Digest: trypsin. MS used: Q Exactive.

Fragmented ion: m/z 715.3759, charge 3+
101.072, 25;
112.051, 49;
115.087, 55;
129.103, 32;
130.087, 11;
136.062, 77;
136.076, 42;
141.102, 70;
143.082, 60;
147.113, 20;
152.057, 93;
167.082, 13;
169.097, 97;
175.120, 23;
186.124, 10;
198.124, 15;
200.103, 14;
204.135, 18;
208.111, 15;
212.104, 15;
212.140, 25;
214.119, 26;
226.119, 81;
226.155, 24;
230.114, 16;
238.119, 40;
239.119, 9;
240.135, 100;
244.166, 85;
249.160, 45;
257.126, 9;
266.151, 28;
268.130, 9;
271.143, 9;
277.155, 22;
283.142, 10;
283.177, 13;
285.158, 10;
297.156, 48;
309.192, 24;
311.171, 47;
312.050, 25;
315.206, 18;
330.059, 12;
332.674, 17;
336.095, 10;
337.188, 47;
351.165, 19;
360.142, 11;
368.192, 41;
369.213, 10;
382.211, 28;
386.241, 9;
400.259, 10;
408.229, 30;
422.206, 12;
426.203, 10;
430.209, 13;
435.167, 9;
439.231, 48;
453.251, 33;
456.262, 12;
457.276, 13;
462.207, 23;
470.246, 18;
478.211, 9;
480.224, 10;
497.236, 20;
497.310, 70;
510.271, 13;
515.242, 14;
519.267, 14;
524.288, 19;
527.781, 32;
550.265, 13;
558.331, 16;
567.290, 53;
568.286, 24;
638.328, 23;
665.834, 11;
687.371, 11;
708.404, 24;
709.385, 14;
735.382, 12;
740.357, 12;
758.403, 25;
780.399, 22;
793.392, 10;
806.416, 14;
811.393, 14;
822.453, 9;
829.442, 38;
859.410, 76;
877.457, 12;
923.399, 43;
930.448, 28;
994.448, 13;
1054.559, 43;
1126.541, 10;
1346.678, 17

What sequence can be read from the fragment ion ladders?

The precursor m/z of 715.3759 at charge 3+ translates to a neutral mass of 2143.106 Da.

For the y series, read from the C-terminus and start from water plus a proton (19.018):
y1 147.113: +128.095 = K
y2 244.166: +97.053 = P
y3 315.206: +71.040 = A
y4 386.241: +71.035 = A
y5 457.276: +71.035 = A
y6 558.331: +101.055 = T
y7 687.371: +129.040 = E
y8 758.403: +71.032 = A
y9 829.442: +71.039 = A
y11 1054.559: +225.117 = a gap that could be P + Q
Remaining mass between the last y ion and MH+: 1089.55 = a stretch of undetermined residues

Series: b; read from: N-terminus; start: a proton (1.007):
b2 143.082: +142.075 = maybe A + A
b3 214.119: +71.037 = A
b4 311.171: +97.052 = P
b5 382.211: +71.040 = A
b6 453.251: +71.040 = A
b7 524.288: +71.037 = A
b9 780.399: +256.111 = maybe Q + Q
b10 877.457: +97.058 = P

b 877.457 plus y 1054.559 differs from the neutral mass plus two protons by 213.10 = a gap that could be G + R, or N + V

What the steps support is <142.075>APAAA<256.111>P<213.10><225.117>AAETAAAPK; they leave the rest open.

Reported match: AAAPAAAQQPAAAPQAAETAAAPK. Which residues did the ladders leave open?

- AA: calculated 142.074, observed 142.075
- QQ: calculated 256.117, observed 256.111
- AAA: calculated 213.111, observed 213.10
- PQ: calculated 225.111, observed 225.117
Whole peptide: calculated 2143.102 Da, measured 2143.106.

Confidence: very high
Peak identities: 101.072 [Imm-Q] | 115.087 [a2] | 129.103 [y1-H2O] | 130.087 [y1-NH3] | 143.082 [b2] | 147.113 [y1] | 186.124 [a3] | 214.119 [b3] | 226.155 [y2-H2O] | 240.135 [internal AAP] | 244.166 [y2] | 271.143 [internal AAQ] | 283.177 [a4] | 297.156 [internal QPA] | 311.171 [b4] | 315.206 [y3] | 368.192 [internal QPAA] | 369.213 [y4-NH3] | 382.211 [b5] | 386.241 [y4] | 439.231 [internal PAAAQ] | 453.251 [b6] | 457.276 [y5] | 470.246 [y10-H2O^2+] | 497.236 [internal PQAAE] | 519.267 [y11-NH3^2+] | 524.288 [b7] | 527.781 [y11^2+] | 558.331 [y6] | 567.290 [internal PAAAQQ] | 687.371 [y7] | 709.385 [p-H2O^3+] | 758.403 [y8] | 780.399 [b9] | 829.442 [y9] | 877.457 [b10] | 1054.559 [y11]